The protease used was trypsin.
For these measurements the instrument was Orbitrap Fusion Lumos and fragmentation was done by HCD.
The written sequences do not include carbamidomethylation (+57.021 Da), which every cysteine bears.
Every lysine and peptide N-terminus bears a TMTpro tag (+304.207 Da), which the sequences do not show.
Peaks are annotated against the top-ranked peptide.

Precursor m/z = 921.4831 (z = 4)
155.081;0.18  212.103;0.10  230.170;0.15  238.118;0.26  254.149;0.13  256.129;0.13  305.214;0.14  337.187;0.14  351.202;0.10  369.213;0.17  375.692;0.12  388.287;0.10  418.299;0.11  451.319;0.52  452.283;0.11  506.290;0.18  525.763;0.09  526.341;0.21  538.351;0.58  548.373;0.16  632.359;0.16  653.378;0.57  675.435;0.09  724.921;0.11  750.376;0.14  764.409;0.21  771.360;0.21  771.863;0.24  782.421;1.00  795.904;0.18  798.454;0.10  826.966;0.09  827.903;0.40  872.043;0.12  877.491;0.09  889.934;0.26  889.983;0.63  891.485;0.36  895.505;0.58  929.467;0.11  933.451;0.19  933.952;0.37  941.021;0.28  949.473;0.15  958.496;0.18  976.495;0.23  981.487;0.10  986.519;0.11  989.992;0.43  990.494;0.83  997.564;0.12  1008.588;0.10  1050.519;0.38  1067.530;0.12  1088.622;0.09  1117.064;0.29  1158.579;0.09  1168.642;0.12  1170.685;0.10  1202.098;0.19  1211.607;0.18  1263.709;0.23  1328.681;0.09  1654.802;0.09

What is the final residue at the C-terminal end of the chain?
K (lysine).

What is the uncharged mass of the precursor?
3681.903 Da. Working: subtract the proton mass 1.00728 from the m/z, then multiply by 4.

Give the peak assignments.
mz,ion
782.421,y4
990.494,b15 2+ 13C
895.505,y5
538.351,y2
653.378,y3
451.319,y1
989.992,b15 2+
827.903,b12 2+
1050.519,b7
933.952,b14 2+ 13C
238.118,internal PGT-H2O
771.863,b11 2+ 13C
1263.709,y9
771.360,b11 2+
764.409,y4-H2O
933.451,b14 2+
1202.098,b20-NH3 2+
155.081,internal PG
506.290,b2
369.213,internal PGTL
632.359,y9 2+
949.473,b6
305.214,whole tag
750.376,b4
256.129,internal PGT
254.149,internal PGV
986.519,b7-CH4SO
212.103,internal PN
1008.588,y6
981.487,b15-NH3 2+
1654.802,b12
877.491,y5-H2O
1158.579,b19-NH3 2+

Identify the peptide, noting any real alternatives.
  NSPM[+15.9949]AQTPPCHLPNIPGVTSPGTLIEDSK	0.99

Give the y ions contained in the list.
y1, y2, y3, y4, y5, y6 and y9.

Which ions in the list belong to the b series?
b2, b4, b6, b7, b11, b12, b14 and b15.

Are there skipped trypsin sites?
No, none.